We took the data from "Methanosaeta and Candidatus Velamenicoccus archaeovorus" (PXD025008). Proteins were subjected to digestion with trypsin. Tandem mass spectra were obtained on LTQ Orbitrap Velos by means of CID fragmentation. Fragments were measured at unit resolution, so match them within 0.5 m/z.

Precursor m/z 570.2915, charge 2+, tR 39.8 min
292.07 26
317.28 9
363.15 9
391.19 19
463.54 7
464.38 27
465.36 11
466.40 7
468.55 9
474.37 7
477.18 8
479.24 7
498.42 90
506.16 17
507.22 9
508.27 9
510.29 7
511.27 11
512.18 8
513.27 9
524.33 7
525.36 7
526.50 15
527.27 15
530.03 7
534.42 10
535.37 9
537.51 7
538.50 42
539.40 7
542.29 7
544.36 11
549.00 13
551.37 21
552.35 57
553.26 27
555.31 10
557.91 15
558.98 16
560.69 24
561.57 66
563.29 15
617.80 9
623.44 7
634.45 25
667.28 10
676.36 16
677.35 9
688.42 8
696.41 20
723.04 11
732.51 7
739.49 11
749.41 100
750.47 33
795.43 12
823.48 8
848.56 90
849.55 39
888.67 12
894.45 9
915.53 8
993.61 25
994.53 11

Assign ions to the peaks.
317.28 y3, 464.38 y4, 563.29 y5, 634.45 y6, 749.41 y7, 848.56 y8, 498.42 y9^2, 292.07 b3, 391.19 b4, 506.16 b5, 676.36 b7, 823.48 b8, 894.45 b9, 993.61 b10, 732.51 y7-17, 363.15 a4, 561.57 prec-18^2, 465.36 y4 13C, 750.47 y7 13C, 849.55 y8 13C, 994.53 b10 13C

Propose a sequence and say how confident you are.
SGM[Oxidation]VDAVFAVK [0.99]

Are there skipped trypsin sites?
Missed sites: 0.